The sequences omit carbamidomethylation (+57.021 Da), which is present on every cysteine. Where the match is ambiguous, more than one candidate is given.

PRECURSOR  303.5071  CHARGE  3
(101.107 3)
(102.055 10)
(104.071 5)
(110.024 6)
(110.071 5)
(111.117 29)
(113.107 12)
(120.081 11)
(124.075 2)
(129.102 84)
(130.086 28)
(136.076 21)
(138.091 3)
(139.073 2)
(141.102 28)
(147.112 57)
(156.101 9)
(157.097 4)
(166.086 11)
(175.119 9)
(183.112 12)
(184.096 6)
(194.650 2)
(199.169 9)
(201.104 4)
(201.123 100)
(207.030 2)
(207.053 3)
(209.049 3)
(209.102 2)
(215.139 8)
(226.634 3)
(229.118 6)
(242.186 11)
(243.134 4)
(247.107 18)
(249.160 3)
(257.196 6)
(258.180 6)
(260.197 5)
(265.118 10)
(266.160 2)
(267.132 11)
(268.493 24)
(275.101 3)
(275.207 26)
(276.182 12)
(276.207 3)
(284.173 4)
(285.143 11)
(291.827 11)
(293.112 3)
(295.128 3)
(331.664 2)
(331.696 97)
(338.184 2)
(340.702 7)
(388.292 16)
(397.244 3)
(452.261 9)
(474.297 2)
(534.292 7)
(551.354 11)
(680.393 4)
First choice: DLEYLKK
Estimated confidence: confident
Other possibilities: n/a
Modified residues: none; Precursor error: -2.2 ppm; Matched intensity: 65%; Bond coverage: 6 of 6; From protein: methylenetetrahydrofolate reductase (NADH) (AXG93_544s1010, A0A176VGK9); Residues: 175-181; Species: Marchantia polymorpha; Observed mass: 907.499 Da
What each peak is:
101.107  imm K
102.055  imm E
129.102  y(1)-H2O
130.086  y(1)-NH3
136.076  imm Y
147.112  y(1)
194.650  y(3)++
201.123  a(2)
215.139  internal-LE-CO
229.118  b(2)
242.186  internal-LK
243.134  internal-LE
257.196  y(2)-H2O
258.180  y(2)-NH3
265.118  internal-EY-CO
275.101  internal-EY-H2O
275.207  y(2)
276.182  y(4)++
293.112  internal-EY
331.696  y(5)-H2O++
340.702  y(5)++
388.292  y(3)
397.244  y(6)++
534.292  internal-EYLK
551.354  y(4)
680.393  y(5)

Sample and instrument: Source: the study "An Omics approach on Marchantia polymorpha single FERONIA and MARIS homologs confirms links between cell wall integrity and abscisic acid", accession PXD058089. Source organism: Marchantia polymorpha. Sample conditions: run type: fraction series; material: thallus with rhizoids; pooled conditions: Tak-1, Tak-2, Mpfer-1, Mpmri-1; extract: strong cation exchange fractionation; fraction: SCX fraction 6. Proteolysis was carried out with trypsin. Run on Q Exactive Plus, fragmented with HCD.